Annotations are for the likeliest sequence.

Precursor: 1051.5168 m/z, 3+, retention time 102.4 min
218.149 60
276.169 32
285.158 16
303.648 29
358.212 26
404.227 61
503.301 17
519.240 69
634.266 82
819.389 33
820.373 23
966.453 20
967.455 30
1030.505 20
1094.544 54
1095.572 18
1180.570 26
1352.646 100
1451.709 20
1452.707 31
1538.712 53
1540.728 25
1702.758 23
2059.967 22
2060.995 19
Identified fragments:
ion	m/z
y2	218.149
y5	519.240
y6	634.266
y8	819.389
y9	966.453
y11	1180.570
y13	1352.646
y14	1451.709
y15	1538.712
b2	276.169
b3	404.227
b4	503.301
b10	1094.544
internal PLF	358.212
y14 iso1	1452.707
Interpretation: FKQVNAYATAPLFYSVGDTLFGKN[Deamidated]GEDAK - 0.90
PTMs: deamidation on N24
Formula: C145H214N34O45
Monoisotopic mass: 3151.5502 Da
Matched intensity: 75%
Cleavages seen: 13 of 28
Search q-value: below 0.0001
Measured neutral mass: 3151.529 Da
Stretches of unproven order: F1-K2, N5-A10, P11-Y14, G17-D18, T19-L20, G22-K23, G25-D27, A28-K29

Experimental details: This one is from Streptococcus mutans serotype C. Enzyme used for proteolysis: trypsin. Analysis was carried out on Q Exactive HF.